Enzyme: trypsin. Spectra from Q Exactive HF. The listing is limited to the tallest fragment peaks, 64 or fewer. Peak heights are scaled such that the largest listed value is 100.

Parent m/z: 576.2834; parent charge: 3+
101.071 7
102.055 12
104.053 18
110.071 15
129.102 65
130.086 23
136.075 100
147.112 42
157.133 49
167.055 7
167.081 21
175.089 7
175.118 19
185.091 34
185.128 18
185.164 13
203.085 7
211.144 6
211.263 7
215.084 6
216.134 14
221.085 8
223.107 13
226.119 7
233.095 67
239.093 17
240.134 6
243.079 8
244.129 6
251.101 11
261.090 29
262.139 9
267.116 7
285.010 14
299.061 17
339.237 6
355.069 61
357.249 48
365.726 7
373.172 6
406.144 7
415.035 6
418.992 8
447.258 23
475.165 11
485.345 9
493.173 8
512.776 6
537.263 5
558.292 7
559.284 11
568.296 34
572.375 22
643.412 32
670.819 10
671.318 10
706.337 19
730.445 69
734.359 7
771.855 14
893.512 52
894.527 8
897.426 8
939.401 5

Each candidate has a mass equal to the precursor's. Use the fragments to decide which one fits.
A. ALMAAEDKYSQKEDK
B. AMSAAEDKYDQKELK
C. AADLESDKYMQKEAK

Chosen: A (ALMAAEDKYSQKEDK). b and y ion matches: 8 for A, 2 for B and 1 for C.

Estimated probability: 0.99
Identified fragments: 101.071: Imm-Q, 102.055: Imm-E, 104.053: Imm-M, 129.102: y1-H2O, 130.086: y1-NH3, 136.075: Imm-Y, 147.112: y1, 157.133: a2, 185.128: b2, 244.129: y2-H2O, 262.139: y2, 373.172: y3-H2O, 670.819: y11++, 671.318: y11++ iso1, 706.337: y12++, 734.359: y6, 771.855: y13++, 897.426: y7